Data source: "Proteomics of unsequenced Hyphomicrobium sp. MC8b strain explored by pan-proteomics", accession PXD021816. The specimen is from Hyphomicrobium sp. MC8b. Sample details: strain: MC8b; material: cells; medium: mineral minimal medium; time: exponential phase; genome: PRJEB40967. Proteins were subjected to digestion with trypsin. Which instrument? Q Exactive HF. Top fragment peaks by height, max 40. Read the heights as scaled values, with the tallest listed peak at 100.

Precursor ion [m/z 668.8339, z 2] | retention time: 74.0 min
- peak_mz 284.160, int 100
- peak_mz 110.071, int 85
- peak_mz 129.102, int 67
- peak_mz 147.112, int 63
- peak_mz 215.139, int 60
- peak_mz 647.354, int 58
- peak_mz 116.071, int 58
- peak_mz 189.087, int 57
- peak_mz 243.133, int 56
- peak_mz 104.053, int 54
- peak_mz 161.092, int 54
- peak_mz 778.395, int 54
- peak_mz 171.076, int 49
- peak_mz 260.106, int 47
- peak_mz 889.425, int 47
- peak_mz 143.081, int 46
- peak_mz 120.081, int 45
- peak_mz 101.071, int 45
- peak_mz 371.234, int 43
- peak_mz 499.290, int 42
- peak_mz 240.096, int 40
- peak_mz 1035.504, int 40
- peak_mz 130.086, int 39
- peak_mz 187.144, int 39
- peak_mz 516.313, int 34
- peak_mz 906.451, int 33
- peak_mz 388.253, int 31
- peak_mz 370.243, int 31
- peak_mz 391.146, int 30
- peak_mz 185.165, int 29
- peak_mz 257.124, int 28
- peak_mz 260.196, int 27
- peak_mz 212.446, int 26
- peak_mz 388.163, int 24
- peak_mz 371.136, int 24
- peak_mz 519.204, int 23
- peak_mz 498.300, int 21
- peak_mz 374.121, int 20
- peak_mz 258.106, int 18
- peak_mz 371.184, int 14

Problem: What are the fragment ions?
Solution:
y1 147.112
y2 260.196
y3 388.253
y4 516.313
y5 647.354
y6 778.395
y7 906.451
y8 1035.504
b2 189.087
y1-H2O 129.102
y1-NH3 130.086
y3-H2O 370.243
y4-H2O 498.300
y4-NH3 499.290
y7-NH3 889.425
b2-H2O 171.076
b3-H2O 284.160
a2 161.092
int TL-CO 187.144
int TL 215.139
int EQ-H2O 240.096
int LE 243.133
int QQ 257.124
int EQ 258.106
int QM 260.106
int MQQ 388.163
int QMM 391.146
int QMMQ 519.204
Q immonium 101.071
M immonium 104.053

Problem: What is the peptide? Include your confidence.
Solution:
  STLEQMMQQLK [almost certain]

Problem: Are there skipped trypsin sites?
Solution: Count: 0.

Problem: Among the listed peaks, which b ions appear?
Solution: b2.

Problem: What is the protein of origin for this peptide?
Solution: Translation initiation factor IF-2 (infB, N0B8Q3, Hyphomicrobium denitrificans), residues 694 to 704.